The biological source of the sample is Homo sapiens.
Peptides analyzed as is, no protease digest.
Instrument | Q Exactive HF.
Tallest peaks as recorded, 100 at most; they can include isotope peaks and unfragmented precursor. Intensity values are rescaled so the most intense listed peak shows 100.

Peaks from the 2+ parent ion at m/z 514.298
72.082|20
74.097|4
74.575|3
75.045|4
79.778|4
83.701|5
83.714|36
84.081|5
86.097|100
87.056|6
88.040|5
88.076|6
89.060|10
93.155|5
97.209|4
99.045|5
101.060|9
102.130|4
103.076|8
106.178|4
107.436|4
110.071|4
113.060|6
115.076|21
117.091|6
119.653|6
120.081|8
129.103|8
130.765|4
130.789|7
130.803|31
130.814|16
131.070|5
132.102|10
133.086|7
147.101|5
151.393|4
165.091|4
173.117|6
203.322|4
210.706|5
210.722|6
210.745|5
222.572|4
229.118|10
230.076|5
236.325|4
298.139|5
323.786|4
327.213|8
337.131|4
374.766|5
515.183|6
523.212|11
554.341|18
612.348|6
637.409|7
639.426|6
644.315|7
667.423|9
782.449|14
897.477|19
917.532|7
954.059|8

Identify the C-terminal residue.
Leucine or isoleucine [L/I].

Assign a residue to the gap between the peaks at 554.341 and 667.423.
The difference is 113.082, which corresponds to leucine or isoleucine (L/I), residue mass 113.084.

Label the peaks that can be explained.
y1 +L	132.10
b3 +GLR	327.21
b5 +QV	554.34
b6 +L	667.42
b7 +D	782.45
y2-17	229.12
a6	639.43
imm. V	72.08
imm. L/I	86.10
imm. N	87.06
imm. D	88.04

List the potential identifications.
GLRQVLDNL
Conf.: near certain

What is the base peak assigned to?
The peak at m/z 86.097 is assigned to imm. L/I, which represents the immonium ion of leucine or isoleucine.

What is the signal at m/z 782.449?
m/z 782.449 is b7: the first 7 residues (GLRQVLD), charge 1+.

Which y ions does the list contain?
y1.